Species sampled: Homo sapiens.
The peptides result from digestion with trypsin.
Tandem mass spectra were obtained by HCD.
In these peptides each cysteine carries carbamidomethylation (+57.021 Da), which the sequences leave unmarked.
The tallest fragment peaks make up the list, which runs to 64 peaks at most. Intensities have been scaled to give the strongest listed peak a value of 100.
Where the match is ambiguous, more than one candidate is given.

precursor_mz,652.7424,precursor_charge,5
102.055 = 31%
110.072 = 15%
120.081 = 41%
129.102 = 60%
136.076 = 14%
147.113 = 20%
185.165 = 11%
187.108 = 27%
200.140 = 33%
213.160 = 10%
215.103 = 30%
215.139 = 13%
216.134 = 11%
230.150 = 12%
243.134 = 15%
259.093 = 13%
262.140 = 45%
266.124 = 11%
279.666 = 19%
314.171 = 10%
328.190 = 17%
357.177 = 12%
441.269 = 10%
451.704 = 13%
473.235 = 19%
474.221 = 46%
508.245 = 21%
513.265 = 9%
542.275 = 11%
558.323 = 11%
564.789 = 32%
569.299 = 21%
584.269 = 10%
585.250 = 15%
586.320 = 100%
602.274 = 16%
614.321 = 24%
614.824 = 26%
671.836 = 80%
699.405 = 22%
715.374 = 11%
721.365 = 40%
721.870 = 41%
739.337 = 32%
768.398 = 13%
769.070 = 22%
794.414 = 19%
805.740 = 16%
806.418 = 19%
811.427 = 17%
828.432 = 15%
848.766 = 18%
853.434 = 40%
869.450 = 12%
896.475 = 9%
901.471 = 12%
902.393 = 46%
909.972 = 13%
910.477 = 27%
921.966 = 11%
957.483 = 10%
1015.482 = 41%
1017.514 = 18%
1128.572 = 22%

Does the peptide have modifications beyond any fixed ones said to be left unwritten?
No, none to report.

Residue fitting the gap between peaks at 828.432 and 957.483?
Spacing 129.051 -> glutamate (E), residue mass 129.043.

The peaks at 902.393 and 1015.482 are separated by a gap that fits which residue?
Between the peaks lies a gap of 113.089, matching leucine or isoleucine (L/I), for which the residue mass is 113.084.

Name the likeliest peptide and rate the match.
TKENILEEFSKVTEGLVDVILYHQPDDK
Estimated probability: 99%

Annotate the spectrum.
- immonium E, 102.055
- immonium H, 110.072
- immonium F, 120.081
- y1-H2O, 129.102
- immonium Y, 136.076
- y1, 147.113
- LV-CO internal, 185.165
- VD-CO internal, 187.108
- LV internal, 213.160
- VD internal, 215.103
- LE-CO internal, 215.139
- SK internal, 216.134
- b2, 230.150
- LE internal, 243.134
- EE internal, 259.093
- y2, 262.140
- HQ internal, 266.124
- VDV internal, 314.171
- ENI internal, 357.177
- DVIL internal, 441.269
- y7^2, 451.704
- b4, 473.235
- y4, 474.221
- y8^2, 508.245
- LYHQ internal, 542.275
- a5, 558.323
- y9^2, 564.789
- b15^3, 569.299
- y5-H2O, 584.269
- y5-NH3, 585.250
- b5, 586.320
- y5, 602.274
- y10^2, 614.321
- y10^2 13C, 614.824
- y11^2, 671.836
- b6, 699.405
- y12^2, 721.365
- y12^2 13C, 721.870
- y6, 739.337
- y20^3, 768.398
- y14^2, 806.418
- y21^3, 811.427
- b7, 828.432
- b15^2, 853.434
- b16-NH3^2, 901.471
- y7, 902.393
- b16^2, 909.972
- b16^2 13C, 910.477
- b8, 957.483
- y8, 1015.482
- y9, 1128.572

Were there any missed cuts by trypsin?
The chain stayed uncut after K2 and K11, which makes 2.

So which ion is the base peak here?
m/z 586.320, ion b5, the first 5 residues (TKENI), charge 1+.

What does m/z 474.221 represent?
That peak, m/z 474.221, is y4: the last 4 residues (PDDK), charge 1+.

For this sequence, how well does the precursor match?
m/z calculated: 652.7405. Resulting error: +3.0 ppm.